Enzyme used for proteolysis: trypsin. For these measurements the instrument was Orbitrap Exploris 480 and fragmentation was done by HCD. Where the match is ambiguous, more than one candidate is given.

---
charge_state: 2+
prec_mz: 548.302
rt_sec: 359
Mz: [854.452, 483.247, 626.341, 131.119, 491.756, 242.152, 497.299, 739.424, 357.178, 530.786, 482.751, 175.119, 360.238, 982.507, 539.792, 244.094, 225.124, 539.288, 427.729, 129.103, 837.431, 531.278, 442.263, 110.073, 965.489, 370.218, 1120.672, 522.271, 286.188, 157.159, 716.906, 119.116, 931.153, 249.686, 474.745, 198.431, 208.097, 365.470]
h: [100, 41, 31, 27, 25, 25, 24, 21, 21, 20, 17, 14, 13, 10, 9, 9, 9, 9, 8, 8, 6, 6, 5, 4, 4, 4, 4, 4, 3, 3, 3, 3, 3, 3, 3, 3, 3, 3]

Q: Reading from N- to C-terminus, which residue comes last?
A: Arginine (R).

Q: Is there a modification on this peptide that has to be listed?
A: No reportable modification.

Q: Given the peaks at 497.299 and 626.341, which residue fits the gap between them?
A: A difference of 129.042 is observed; it matches glutamate (E), residue mass 129.043.

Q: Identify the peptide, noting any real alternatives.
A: LQDIEHGKR (very strong)

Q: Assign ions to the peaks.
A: imm. H at 110.07; y1 at 175.12; b2-NH3 at 225.12; b2 at 242.15; int. QD at 244.09; y2-NH3 at 286.19; b3 at 357.18; y3 at 360.24; y6^2+ at 370.22; y7^2+ at 427.73; y8-H2O^2+ at 482.75; y8-NH3^2+ at 483.25; y8^2+ at 491.76; y4 at 497.30; prec-H2O^2+ at 539.29; prec-NH3^2+ at 539.79; y5 at 626.34; y6 at 739.42; y7-NH3 at 837.43; y7 at 854.45; y8-NH3 at 965.49; y8 at 982.51